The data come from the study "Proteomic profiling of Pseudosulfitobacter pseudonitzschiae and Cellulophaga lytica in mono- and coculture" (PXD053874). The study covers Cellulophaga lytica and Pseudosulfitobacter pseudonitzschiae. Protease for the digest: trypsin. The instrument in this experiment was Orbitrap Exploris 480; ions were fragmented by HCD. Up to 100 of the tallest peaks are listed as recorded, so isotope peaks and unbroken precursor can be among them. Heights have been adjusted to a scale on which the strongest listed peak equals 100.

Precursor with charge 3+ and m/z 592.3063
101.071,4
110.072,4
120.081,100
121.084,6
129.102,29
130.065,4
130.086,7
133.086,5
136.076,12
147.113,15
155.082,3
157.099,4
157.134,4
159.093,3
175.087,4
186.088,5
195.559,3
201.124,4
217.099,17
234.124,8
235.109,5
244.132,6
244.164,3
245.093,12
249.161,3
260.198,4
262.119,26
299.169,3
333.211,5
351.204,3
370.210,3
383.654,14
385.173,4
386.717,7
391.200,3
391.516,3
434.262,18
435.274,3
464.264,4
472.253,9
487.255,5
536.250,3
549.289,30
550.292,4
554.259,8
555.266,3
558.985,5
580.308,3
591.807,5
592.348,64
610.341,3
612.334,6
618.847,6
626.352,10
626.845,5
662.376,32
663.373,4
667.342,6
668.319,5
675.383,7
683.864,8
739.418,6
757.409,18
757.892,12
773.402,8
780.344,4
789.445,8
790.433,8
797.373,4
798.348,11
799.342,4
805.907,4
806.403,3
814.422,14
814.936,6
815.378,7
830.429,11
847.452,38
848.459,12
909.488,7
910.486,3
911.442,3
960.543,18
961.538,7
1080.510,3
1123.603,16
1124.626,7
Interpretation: FNFDKYLGQIDTSVK
ID confidence: 0.99
Modified residues: none | Precursor error: +1.9 ppm | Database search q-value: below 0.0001 | Source protein: D-lactate dehydrogenase (Cytochrome) (Celly_2821, F0RBI8) | Position in protein: 712-726 | Species: Cellulophaga lytica | Neutral mass: 1773.897 Da | Order not fixed by the main ion series: S13-V14
Identified fragments: 120.08 (Imm-F) | 847.45 (y8) | 662.38 (y6) | 549.29 (y5) | 129.10 (y1-H2O) | 262.12 (b2) | 960.54 (y9) | 757.41 (y13²⁺) | 434.26 (y4) | 1123.60 (y10) | 147.11 (y1) | 814.42 (y14²⁺) | 245.09 (b2-NH3) | 848.46 (y8 isotope) | 136.08 (Imm-Y) | 830.43 (y8-NH3) | 798.35 (b6-NH3) | 626.35 (y11²⁺) | 472.25 (y9-NH3²⁺) | 773.40 (y7-NH3) | 554.26 (internal FDKY) | 234.12 (a2) | 683.86 (y12²⁺) | 790.43 (y7) | 386.72 (y7-H2O²⁺) | 130.09 (y1-NH3) | 815.38 (b6) | 961.54 (y9 isotope) | 121.08 (Imm-F isotope) | 244.13 (internal DK) | 186.09 (internal GQ) | 333.21 (y3) | 797.37 (b6-H2O) | 805.91 (b14-H2O²⁺) | 550.29 (y5 isotope) | 101.07 (Imm-Q) | 555.27 (internal FDKY isotope) | 806.40 (b14-H2O²⁺ isotope) | 911.44 (b7-NH3) | 391.20 (internal FDK)